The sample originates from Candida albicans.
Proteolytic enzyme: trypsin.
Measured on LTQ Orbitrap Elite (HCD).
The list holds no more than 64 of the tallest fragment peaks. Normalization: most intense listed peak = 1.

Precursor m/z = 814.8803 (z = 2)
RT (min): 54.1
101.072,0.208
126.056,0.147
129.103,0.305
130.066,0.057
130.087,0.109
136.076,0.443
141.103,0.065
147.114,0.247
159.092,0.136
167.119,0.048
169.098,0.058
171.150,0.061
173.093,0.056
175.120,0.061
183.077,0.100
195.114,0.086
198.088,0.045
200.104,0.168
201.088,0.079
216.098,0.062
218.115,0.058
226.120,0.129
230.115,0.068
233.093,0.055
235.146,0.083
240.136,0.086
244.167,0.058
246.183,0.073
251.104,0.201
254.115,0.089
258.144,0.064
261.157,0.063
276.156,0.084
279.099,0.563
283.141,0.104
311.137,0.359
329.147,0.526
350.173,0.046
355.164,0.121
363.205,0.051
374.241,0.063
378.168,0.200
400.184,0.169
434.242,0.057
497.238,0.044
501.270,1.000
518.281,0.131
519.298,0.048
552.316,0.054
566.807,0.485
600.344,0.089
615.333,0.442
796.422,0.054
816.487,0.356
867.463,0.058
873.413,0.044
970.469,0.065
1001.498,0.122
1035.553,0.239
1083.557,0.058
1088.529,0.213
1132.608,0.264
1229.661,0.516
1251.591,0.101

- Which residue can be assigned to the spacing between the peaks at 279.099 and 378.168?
  The gap is 99.069, which matches valine (V), residue mass 99.068.

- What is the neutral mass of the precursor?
  Result 1627.746 Da; calc: (m/z − 1.00728) × 2.

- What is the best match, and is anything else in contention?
  YDVYSGESQVPQEK (confident, 99%)

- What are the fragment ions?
  101.072 → immonium Q
129.103 → y1-H2O
130.087 → y1-NH3
136.076 → immonium Y
147.114 → y1
251.104 → a2
258.144 → y2-H2O
276.156 → y2
279.099 → b2
350.173 → a3
355.164 → internal PQE
378.168 → b3
501.270 → y4
600.344 → y5
1001.498 → y9
1088.529 → y10
1251.591 → y11

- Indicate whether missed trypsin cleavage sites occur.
  Missed sites: 0.

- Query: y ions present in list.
  y1, y2, y4, y5, y9, y10 and y11.